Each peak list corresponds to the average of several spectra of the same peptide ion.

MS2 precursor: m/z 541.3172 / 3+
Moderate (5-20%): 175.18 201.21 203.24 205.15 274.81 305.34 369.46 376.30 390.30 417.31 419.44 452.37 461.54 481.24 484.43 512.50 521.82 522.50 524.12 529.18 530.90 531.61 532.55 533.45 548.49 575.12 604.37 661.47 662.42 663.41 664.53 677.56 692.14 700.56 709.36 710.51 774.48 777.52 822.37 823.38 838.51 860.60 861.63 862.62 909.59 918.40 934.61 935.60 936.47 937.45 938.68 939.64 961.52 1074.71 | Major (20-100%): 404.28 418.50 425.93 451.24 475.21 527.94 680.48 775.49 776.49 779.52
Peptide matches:
1. (itraq8)-VAEGEGNLPK(itraq8) [high]
PTMs: an iTRAQ 8-plex tag on the N-terminus and an iTRAQ 8-plex tag on K10
Formula: C57[13C]14H120N18[15N]2O22
Theoretical neutral mass: 1620.9296 Da
Explained intensity: 22%
Bonds covered: 7 of 9
Residues the ladder does not order: G4-G6
Peak assignments:
  274.81 y2++
  376.30 a1
  404.28 b1
  451.24 y1
  452.37 y1 13C
  475.21 b2
  481.24 y6++ or b7++
  548.49 y2
  604.37 b3
  661.47 y3
  775.49 y4
  961.52 y6 or b7

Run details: The sample was obtained from Arabidopsis thaliana. For these spectra the fragmentation method was CID. MS2 resolution: low (0.5 m/z tolerance).